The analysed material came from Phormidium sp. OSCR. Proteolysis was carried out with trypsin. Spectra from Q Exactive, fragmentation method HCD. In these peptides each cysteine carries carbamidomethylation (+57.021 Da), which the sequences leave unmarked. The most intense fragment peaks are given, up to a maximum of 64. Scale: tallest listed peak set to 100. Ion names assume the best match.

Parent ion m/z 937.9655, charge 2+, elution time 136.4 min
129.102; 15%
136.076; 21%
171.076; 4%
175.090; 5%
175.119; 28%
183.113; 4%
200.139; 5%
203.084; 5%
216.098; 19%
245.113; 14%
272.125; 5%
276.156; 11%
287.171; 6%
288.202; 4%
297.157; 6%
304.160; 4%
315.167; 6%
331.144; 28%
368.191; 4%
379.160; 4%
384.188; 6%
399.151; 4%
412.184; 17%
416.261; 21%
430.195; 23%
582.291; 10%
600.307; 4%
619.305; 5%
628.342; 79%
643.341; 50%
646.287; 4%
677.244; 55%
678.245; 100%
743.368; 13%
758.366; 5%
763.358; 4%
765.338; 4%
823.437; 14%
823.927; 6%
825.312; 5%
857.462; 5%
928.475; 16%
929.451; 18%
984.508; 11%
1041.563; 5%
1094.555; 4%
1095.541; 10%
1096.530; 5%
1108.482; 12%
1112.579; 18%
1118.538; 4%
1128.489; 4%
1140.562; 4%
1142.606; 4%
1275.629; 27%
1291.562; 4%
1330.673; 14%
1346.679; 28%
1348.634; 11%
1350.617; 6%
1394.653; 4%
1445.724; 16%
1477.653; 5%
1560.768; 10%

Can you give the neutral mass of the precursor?
That works out to 1873.916 Da: (m/z − 1.00728) × 2.

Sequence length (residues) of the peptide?
It contains 17 residues.

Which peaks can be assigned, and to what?
  136.08 imm(Y)
  175.12 y1
  216.10 b3
  272.13 int GVD
  287.17 a4
  288.20 y2
  297.16 b4-H2O
  315.17 b4
  412.18 b5-H2O
  416.26 y3
  430.20 b5
  582.29 b7-H2O
  600.31 b7
  628.34 y5
  743.37 y6
  763.36 b8
  929.45 p-NH3^2+
  984.51 y8
  1094.56 y9-H2O
  1095.54 y9-NH3
  1112.58 y9
  1275.63 y10
  1346.68 y11
  1445.72 y12
  1560.77 y13

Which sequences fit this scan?
TGGVDVAYQQLDPDQIR (confident, 99%)